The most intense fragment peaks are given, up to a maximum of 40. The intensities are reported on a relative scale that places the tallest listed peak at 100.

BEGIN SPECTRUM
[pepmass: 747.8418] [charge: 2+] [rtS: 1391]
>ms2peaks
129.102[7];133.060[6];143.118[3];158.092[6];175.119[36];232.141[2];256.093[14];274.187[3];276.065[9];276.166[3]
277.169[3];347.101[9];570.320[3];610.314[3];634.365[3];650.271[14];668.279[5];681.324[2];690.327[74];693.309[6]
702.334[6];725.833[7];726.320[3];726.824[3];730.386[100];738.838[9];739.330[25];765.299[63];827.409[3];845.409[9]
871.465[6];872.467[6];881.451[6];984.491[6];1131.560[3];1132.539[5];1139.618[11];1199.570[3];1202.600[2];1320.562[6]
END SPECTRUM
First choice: DC(cam)AFRDPSGNTVR (high)
Mods: carbamidomethylation on C2 | Formula: C60H95N21O22S | Calculated mass: 1493.6681 Da | Precursor mass error: +0.6 ppm | Intensity explained: 77% | Observed mass: 1493.669 Da | Residues whose order the peaks leave open: F4-R5, P7-T11
Fragment matches:
y(1)-17: 158.092
y(1): 175.119
y(2): 274.187
b(2): 276.065
b(3): 347.101
y(11)(2+): 610.314
b(5): 650.271
y(12)-18(2+): 681.324
y(12)(2+): 690.327
y(7): 730.386
precursor-18(2+): 738.838
precursor-17(2+): 739.330
b(6): 765.299
y(8): 845.409
y(9)-17: 984.491
y(10)-17: 1131.560
y(11)-17: 1202.600
b(12): 1320.562

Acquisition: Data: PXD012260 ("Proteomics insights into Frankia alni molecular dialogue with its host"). The material is from Frankia alni ACN14a. Experimental condition: strain: ACN14a. Peptides were produced with trypsin as the protease. The mass spectrometer used for acquisition was Q Exactive.